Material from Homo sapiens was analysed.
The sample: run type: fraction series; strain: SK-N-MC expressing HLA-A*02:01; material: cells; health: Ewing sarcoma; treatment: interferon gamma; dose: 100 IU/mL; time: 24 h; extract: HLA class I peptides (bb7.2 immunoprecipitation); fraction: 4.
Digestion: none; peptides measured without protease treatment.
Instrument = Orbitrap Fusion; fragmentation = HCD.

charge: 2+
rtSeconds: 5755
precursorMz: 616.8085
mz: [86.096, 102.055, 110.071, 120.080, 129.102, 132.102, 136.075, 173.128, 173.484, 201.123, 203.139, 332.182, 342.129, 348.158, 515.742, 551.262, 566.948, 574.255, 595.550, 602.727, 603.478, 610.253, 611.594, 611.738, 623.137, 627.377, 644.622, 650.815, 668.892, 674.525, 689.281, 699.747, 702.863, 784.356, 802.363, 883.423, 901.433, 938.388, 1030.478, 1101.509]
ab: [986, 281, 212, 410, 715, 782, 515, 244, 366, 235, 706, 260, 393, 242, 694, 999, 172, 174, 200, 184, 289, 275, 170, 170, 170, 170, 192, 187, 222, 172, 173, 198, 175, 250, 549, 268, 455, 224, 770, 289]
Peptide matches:
1. TVM[Oxidation]PEDLVEAL, probability 99%
Mods: oxidation on M3; Elemental formula: C53H89N11O20S; Precursor mass error: +1.5 ppm; Bonds covered: 8 of 10; Protein's organism: Homo sapiens; Measured neutral mass: 1231.602 Da; Order taken from the database: T1-V2, P4-E5
Annotated peaks:
* 86.10 = imm L/I
* 132.10 = y1
* 1030.48 = b9
* 203.14 = y2
* 802.36 = b7
* 901.43 = b8
* 342.13 = int(PED)
* 1101.51 = b10
* 102.06 = imm E
* 883.42 = b8-H2O
* 332.18 = y3
* 784.36 = b7-H2O
* 173.13 = a2
* 348.16 = b3
* 201.12 = b2
* 574.26 = b5
* 689.28 = b6